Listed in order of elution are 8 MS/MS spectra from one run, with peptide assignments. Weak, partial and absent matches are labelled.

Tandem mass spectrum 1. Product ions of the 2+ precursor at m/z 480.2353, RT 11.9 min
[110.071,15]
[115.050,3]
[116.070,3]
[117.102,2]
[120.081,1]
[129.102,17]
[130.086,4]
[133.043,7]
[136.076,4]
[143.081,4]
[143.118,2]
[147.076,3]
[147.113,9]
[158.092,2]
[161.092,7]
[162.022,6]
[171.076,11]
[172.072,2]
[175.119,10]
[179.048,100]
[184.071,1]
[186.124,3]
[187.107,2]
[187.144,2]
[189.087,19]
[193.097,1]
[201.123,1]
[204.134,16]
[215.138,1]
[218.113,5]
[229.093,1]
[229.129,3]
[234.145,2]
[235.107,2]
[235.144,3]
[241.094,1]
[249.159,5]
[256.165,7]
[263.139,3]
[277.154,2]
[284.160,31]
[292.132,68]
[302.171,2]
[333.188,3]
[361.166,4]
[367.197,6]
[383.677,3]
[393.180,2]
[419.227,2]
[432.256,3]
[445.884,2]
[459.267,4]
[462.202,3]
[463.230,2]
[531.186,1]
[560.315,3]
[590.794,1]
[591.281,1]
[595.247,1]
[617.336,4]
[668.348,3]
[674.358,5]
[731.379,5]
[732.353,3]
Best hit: GGGGGGGGAVSAR - 0.90
Peak identities:
m/z 175.119: y(1) +R
m/z 333.188: y(3) +SA
m/z 432.256: y(4) +V
m/z 560.315: y(6) +GA
m/z 617.336: y(7) +G
m/z 674.358: y(8) +G
m/z 731.379: y(9) +G
m/z 115.050: b(2) +GG
m/z 172.072: b(3) +G
m/z 229.093: b(4) +G
m/z 158.092: y(1)-NH3
m/z 229.129: y(2)-NH3

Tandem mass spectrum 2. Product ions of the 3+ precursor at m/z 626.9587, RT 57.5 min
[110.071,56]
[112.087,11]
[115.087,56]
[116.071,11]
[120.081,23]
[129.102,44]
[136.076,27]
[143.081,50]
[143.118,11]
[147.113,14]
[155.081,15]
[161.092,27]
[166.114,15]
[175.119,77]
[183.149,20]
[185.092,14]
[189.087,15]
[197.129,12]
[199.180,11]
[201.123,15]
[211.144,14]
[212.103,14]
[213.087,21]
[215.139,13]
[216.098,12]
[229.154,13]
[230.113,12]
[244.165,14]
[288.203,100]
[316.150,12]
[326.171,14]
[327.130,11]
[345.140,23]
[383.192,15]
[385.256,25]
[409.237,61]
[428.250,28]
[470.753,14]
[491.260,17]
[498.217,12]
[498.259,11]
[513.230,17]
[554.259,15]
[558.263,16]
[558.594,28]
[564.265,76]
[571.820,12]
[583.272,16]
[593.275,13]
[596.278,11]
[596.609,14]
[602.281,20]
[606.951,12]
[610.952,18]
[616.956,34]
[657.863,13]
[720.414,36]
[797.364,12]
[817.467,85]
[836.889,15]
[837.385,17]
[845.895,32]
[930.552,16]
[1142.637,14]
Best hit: TSPNEGLSGNPVDIERR, carrying a calcium ion in place of two protons (+37.947 Da) at an undetermined site - 0.35; else another sequence or form - 0.65
Peak identities:
m/z 175.119: y(1) +R
m/z 166.114: y(2)²⁺ +R
m/z 797.364: y(14)²⁺
m/z 845.895: y(15)²⁺ +P
m/z 564.265: y(15)³⁺
m/z 593.275: y(16)³⁺ +S
m/z 189.087: b(2) +TS
m/z 836.889: y(15)-H2O²⁺
m/z 837.385: y(15)-NH3²⁺
m/z 161.092: a(2)
m/z 112.087: imm R-NH3

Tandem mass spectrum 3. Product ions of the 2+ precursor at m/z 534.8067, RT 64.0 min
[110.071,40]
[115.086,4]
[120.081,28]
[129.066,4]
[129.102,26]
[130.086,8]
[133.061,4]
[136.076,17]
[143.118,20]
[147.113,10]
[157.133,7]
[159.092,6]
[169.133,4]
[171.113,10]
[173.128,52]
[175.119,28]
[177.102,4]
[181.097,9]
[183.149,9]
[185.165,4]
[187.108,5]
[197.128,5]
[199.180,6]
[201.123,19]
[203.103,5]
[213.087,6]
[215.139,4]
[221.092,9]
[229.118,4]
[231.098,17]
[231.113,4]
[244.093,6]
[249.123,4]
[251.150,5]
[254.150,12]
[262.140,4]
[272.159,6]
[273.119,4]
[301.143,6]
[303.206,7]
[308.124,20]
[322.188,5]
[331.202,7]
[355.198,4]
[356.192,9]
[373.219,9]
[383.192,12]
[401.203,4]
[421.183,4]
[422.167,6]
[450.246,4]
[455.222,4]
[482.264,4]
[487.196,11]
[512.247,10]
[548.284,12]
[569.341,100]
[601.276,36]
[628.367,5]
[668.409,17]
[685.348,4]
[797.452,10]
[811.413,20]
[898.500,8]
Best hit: GLTEVPVPTR - 0.99
Peak identities:
m/z 175.119: y(1) +R
m/z 373.219: y(3) +PT
m/z 569.341: y(5) +PV
m/z 668.409: y(6) +V
m/z 797.452: y(7) +E
m/z 898.500: y(8) +T
m/z 171.113: b(2) +GL
m/z 272.159: b(3) +T
m/z 401.203: b(4) +E
m/z 356.192: y(3)-NH3
m/z 254.150: b(3)-H2O
m/z 383.192: b(4)-H2O
m/z 482.264: b(5)-H2O
m/z 143.118: a(2)

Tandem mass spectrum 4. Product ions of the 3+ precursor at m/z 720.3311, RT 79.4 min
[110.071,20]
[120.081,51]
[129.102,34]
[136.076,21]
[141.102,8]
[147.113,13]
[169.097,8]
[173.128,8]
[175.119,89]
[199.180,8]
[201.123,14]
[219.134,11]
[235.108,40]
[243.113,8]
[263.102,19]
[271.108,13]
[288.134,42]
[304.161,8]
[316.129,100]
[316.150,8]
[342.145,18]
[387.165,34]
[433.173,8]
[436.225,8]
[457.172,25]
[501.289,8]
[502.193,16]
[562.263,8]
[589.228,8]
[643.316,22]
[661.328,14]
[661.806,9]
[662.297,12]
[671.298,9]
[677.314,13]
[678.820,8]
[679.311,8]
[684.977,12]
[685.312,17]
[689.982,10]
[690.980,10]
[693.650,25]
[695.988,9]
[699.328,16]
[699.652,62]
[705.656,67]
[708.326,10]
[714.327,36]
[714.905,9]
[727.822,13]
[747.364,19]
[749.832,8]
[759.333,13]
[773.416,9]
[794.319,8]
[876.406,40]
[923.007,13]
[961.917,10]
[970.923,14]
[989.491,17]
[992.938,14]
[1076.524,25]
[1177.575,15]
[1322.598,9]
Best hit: not identified

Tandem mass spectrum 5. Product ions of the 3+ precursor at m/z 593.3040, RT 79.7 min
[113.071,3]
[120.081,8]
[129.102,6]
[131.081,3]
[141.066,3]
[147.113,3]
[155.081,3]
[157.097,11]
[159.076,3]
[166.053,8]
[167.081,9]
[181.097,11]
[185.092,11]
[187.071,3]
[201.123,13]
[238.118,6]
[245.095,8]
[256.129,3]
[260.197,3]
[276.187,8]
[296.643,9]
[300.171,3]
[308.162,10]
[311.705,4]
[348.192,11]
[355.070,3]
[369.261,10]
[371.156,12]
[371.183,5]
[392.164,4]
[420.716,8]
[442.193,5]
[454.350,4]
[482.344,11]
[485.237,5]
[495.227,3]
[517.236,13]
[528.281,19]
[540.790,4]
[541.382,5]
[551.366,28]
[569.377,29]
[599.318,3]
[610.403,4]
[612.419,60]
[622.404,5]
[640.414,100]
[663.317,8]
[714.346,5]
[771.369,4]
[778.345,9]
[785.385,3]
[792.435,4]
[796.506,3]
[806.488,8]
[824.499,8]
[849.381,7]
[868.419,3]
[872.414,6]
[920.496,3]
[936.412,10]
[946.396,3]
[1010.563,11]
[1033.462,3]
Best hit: RVIISAPSADAPMFVM(+15.99)G - 0.45; else RVIISAPSADAPM(+15.99)FVMG - 0.40
Peak identities for the leading candidate:
m/z 369.261: b(3) +RVI
m/z 482.344: b(4) +I
m/z 569.377: b(5) +S
m/z 640.414: b(6) +A
m/z 824.499: b(8) +PS
m/z 1010.563: b(10) +AD
m/z 159.076: y(2)-CH4SO
m/z 120.081: b(2)-NH3²⁺
m/z 551.366: b(5)-H2O
m/z 276.187: b(5)-H2O²⁺
m/z 622.404: b(6)-H2O
m/z 311.705: b(6)-H2O²⁺
m/z 806.488: b(8)-H2O
m/z 454.350: a(4)
m/z 541.382: a(5)
m/z 612.419: a(6)
m/z 796.506: a(8)
m/z 238.118: int(SAP-H2O)
m/z 256.129: int(SAP)
m/z 371.156: int(PSAD)
m/z 442.193: int(PSADA)

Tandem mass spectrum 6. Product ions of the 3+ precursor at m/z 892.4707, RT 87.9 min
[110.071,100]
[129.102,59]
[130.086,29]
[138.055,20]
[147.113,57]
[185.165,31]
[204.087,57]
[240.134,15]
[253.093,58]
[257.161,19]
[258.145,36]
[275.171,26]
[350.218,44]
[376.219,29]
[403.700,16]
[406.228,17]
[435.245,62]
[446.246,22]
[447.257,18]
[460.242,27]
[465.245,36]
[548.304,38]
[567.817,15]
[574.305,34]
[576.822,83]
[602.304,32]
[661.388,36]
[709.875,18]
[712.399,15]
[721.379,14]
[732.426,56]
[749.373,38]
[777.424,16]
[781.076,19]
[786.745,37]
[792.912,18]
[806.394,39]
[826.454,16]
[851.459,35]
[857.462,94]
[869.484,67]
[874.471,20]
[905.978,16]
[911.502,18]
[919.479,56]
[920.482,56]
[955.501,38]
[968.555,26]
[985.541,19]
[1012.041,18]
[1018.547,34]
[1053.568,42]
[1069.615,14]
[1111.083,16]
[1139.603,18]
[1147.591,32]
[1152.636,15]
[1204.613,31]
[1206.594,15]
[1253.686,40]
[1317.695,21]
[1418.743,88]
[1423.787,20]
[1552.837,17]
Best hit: none found

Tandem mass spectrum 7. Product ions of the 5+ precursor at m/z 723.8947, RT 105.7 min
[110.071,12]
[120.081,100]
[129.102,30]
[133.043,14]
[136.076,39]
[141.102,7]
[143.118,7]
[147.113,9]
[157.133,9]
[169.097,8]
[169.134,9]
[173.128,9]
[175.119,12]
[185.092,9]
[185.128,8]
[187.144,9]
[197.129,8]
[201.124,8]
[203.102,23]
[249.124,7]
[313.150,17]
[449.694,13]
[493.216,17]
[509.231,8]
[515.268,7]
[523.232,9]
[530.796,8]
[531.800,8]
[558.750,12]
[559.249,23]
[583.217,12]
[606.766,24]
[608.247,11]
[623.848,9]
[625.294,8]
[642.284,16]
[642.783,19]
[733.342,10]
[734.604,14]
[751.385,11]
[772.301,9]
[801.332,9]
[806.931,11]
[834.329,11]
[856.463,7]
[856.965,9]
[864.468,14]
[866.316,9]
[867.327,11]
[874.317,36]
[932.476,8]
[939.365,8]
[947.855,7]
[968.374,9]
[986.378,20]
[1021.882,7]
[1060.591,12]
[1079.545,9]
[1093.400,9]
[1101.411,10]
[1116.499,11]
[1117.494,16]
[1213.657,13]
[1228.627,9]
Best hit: QTFTGHESDINAIC(+57.02)FFPNGEAIC(+57.02)TGSDDASC(+57.02)R with a calcium ion in place of two protons (+37.947 Da) (unlocalised) - 0.40; else another sequence or form - 0.60
Peak identities:
m/z 175.119: y(1) +R
m/z 493.216: y(4) +ASC(+57.02)
m/z 608.247: y(5) +D
m/z 867.327: y(8) +GSD
m/z 968.374: y(9) +T
m/z 874.317: y(16)²⁺
m/z 947.855: y(17)²⁺ +F
m/z 1101.411: y(19)²⁺ +C(+57.02)F
m/z 1116.499: b(10)
m/z 558.750: b(10)²⁺
m/z 986.378: b(9)-NH3
m/z 606.766: b(11)-H2O²⁺
m/z 642.284: b(12)-H2O²⁺
m/z 642.783: b(12)-NH3²⁺
m/z 110.071: imm H
m/z 120.081: imm F
m/z 133.043: imm C(cam)

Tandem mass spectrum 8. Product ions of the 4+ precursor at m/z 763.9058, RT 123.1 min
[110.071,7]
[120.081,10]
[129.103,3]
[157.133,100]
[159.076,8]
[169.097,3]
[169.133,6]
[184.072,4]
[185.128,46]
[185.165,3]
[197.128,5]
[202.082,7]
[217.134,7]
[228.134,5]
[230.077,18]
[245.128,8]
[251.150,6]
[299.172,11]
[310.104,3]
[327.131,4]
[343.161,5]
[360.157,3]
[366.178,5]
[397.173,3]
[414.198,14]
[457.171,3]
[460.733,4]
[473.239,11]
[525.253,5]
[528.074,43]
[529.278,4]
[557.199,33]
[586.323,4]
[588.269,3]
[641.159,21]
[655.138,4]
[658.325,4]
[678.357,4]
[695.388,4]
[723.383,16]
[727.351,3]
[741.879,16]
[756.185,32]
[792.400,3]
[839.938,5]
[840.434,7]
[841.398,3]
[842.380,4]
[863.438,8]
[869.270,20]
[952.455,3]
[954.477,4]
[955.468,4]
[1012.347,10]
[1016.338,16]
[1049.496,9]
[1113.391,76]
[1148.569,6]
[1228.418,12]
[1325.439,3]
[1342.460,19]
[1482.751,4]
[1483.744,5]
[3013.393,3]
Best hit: HIADLAGNAE(+57.02)VILPVPAFNVINGGSHAGNK - 0.40; else another sequence or form - 0.60
Peak identities:
m/z 727.351: y(8)
m/z 841.398: y(9) +N
m/z 954.477: y(10) +I
m/z 1482.751: y(15)
m/z 741.879: y(15)²⁺
m/z 839.938: y(17)²⁺ +PV
m/z 251.150: b(2) +HI
m/z 678.357: b(7)
m/z 792.400: b(8) +N
m/z 863.438: b(9) +A
m/z 1049.496: b(10) +E(+57.02)
m/z 525.253: b(10)²⁺
m/z 1148.569: b(11) +V
m/z 129.103: y(1)-H2O
m/z 110.071: imm H
m/z 120.081: imm F
m/z 840.434: y(17)²⁺ isotope
m/z 1483.744: y(15) isotope

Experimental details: The origin of the sample is Bos taurus. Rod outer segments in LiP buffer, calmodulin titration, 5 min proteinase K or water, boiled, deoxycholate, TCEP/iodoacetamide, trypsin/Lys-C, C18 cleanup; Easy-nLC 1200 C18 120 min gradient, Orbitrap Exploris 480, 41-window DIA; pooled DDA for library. Recorded for this sample: material: rod outer segment membranes. Proteolysis: trypsin. Fragment spectra were generated by HCD and measured on Orbitrap Exploris 480.